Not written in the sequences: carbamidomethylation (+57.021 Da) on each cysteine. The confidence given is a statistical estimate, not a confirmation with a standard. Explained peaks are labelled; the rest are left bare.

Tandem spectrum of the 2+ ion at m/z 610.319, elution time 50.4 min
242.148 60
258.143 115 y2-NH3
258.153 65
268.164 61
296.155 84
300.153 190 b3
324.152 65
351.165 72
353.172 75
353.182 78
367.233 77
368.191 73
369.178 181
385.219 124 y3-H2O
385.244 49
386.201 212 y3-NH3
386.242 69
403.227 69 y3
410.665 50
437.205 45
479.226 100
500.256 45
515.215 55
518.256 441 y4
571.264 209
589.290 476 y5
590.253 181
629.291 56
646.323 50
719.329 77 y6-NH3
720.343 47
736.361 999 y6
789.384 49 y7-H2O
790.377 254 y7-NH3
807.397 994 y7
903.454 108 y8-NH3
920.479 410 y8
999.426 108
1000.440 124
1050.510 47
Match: GIELAFADQQK
Confidence: confident
Molecular formula: C54H86N14O18 | Calculated monoisotopic mass: 1218.6245 Da | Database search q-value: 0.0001 | Observed mass: 1218.623 Da | Order taken from the database: G1-E3, Q9-K11

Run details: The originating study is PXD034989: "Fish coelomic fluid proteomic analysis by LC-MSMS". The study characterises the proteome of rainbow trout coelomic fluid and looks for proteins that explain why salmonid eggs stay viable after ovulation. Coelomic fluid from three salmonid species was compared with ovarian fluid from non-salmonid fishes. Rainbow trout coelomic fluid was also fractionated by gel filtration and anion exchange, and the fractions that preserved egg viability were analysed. Enzyme used for proteolysis: trypsin. The spectra were recorded on timsTOF Pro.